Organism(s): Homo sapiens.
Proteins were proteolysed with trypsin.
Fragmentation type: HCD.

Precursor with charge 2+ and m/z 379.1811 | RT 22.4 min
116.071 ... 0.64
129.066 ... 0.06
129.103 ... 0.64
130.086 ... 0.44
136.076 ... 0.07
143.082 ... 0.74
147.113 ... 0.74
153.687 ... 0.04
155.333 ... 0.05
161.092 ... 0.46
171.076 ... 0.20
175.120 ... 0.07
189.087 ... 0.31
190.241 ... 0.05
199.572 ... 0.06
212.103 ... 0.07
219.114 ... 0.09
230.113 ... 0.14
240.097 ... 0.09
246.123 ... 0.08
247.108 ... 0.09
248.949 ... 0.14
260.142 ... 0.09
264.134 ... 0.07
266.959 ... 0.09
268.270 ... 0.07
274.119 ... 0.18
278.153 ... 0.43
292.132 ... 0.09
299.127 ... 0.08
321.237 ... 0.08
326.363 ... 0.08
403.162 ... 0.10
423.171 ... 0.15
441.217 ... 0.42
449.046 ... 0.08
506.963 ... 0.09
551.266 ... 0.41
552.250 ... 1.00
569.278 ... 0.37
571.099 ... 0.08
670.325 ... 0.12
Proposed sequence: STQYMK
Match confidence: 99%
Modifications: none | Mass error: +0.0 ppm | Intensity explained: 67% | Cleavages seen: 5 of 5 | Source protein: RuvB-like 2 (RUVBL2, Q9Y230)
Fragment assignments: {"y1": 147.113, "y2": 278.153, "y3": 441.217, "y4": 569.278, "y5": 670.325, "b2": 189.087, "y1-H2O": 129.103, "y1-NH3": 130.086, "y2-H2O": 260.142, "y4-H2O": 551.266, "y4-NH3": 552.250, "b2-H2O": 171.076, "a2": 161.092, "int(TQ-H2O)": 212.103, "int(TQ)": 230.113, "int(QY-CO)": 264.134, "int(QY)": 292.132, "int(QYM)": 423.171, "imm(Y)": 136.076}